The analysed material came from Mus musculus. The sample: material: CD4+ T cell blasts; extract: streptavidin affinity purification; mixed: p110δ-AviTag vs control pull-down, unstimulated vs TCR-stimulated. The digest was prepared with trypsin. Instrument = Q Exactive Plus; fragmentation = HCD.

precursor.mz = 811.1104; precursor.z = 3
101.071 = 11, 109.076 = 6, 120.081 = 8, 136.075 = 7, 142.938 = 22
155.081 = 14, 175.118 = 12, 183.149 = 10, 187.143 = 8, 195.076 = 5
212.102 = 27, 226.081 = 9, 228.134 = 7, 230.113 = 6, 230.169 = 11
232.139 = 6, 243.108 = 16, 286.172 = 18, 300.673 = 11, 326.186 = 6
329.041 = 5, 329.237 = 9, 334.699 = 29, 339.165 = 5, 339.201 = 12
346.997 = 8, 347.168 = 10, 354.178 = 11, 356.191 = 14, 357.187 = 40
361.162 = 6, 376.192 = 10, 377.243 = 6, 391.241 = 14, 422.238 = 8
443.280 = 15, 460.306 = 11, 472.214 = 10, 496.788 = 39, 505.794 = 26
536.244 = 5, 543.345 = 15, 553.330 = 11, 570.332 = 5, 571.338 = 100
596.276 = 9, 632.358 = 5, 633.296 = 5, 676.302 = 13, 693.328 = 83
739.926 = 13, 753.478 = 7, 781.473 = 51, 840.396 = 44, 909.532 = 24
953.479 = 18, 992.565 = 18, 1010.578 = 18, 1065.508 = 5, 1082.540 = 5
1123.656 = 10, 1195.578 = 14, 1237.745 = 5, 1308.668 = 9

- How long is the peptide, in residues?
  The peptide is 20 residues long.

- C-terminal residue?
  R (arginine).

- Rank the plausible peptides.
  [TMT6plex]-VNQPLQTILNQLFPGYGSGR
Chance of being right: 99%

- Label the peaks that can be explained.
  101.071 Q immonium | 120.081 F immonium | 136.075 Y immonium | 155.081 internal-PG | 175.118 y1 | 212.102 internal-QT-H2O | 228.134 internal-LN | 230.113 internal-QT | 230.169 cleaved tag | 232.139 y2 | 243.108 internal-NQ | 329.237 b1 | 339.201 internal-QPL | 347.168 y7^2+ | 356.191 internal-LNQ | 376.192 y4 | 443.280 b2 | 543.345 a3 | 553.330 b3-H2O | 571.338 b3 | 596.276 y6 | 676.302 y7-NH3 | 693.328 y7 | 753.478 a5 | 781.473 b5 | 840.396 y8 | 909.532 b6 | 953.479 y9 | 992.565 b7-H2O | 1010.578 b7 | 1123.656 b8 | 1195.578 y11 | 1308.668 y12

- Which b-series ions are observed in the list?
  b1, b2, b3, b5, b6, b7 and b8.

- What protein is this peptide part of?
  E3 ubiquitin-protein ligase UHRF1 (Uhrf1, Q8VDF2), residues 763 to 782.